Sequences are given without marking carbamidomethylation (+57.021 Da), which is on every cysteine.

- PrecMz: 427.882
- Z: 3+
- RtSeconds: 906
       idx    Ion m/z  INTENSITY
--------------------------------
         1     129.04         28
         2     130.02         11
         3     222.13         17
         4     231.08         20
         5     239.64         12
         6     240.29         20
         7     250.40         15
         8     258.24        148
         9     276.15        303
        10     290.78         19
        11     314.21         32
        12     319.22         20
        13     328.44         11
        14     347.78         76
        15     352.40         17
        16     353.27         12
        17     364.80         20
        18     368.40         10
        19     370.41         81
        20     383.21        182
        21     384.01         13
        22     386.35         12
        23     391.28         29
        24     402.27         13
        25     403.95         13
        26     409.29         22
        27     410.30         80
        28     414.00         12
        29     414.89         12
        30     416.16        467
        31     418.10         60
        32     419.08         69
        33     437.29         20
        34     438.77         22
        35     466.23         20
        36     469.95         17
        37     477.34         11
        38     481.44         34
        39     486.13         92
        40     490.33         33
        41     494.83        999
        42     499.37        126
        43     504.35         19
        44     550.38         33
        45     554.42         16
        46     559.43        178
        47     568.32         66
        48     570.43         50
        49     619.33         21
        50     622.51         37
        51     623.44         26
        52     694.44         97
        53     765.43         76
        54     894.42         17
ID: KQIEAGTYDEK 99%
PTMs: none; Elemental formula: C55H88N14O21; Calculated monoisotopic mass: 1280.6248 Da; Matched intensity: 63%; Backbone bonds with an ion: 6 of 10; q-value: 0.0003; Precursor neutral mass: 1280.624 Da; Order not shown by the fragments: K1-I3, T7-Y8, E10-K11
Peak identities: 258.24 = y2-H2O; 276.15 = y2; 314.21 = b6^2+; 319.22 = y5-H2O^2+; 347.78 = y6-H2O^2+; 370.41 = b3; 383.21 = y7-H2O^2+; 391.28 = y3; 481.44 = b4-H2O; 494.83 = b9-H2O^2+; 499.37 = b4; 559.43 = b10-H2O^2+; 570.43 = b5; 694.44 = y6-H2O; 765.43 = y7-H2O

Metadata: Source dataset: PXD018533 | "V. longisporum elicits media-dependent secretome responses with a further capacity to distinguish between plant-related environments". In terms of species, the sample is from Verticillium longisporum. Experimental condition: strain: Vl43; material: culture supernatant (exoproteome); medium: simulated xylem medium; time: 4 days in test medium after 4 days pre-culture. Proteolytic enzyme: trypsin. The mass spectrometer used was LTQ Orbitrap Velos, with CID as the fragmentation method. Fragment tolerance: 0.5 m/z.